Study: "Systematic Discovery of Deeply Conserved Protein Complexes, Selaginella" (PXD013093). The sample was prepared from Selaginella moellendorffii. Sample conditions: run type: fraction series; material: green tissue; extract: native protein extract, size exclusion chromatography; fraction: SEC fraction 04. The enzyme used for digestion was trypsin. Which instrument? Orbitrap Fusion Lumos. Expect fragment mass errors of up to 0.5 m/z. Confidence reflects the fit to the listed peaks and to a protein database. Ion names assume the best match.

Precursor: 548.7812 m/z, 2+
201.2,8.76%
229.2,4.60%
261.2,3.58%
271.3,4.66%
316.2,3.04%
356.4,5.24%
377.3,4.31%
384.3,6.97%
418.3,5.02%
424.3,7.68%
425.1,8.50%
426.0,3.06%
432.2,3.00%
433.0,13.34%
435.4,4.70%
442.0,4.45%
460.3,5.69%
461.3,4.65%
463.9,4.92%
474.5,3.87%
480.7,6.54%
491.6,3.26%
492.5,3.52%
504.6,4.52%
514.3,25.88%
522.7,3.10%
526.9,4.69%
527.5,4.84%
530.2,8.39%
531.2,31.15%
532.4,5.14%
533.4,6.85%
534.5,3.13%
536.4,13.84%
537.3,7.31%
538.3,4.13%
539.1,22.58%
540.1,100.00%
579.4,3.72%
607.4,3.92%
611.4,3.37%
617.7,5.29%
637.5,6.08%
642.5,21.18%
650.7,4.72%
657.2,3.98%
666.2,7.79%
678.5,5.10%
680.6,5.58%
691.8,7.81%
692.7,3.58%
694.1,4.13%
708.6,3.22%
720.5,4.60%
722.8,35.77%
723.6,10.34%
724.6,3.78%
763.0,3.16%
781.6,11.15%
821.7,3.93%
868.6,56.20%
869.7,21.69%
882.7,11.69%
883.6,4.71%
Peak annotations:
377.3: y3 +TEK
637.5: y5 +FL
781.6: y7 +GS
868.6: y8 +S
229.2: b2 +DL
316.2: b3 +S
460.3: b5 +GS
607.4: b6 +F
720.5: b7 +L
201.2: a2
540.1: precursor-H2O++
869.7: y8 13C
Match: DLSGSFLTEK
Chance of being right: 99%
Monoisotopic mass: 1095.5448 Da
Backbone bonds with an ion: 5 of 9
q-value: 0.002
From protein: EF-hand domain-containing protein (SELMODRAFT_104719, D8RBL0)
Protein positions: 122-131
Stretches of unproven order: D1-L2, G4-S5, T8-K10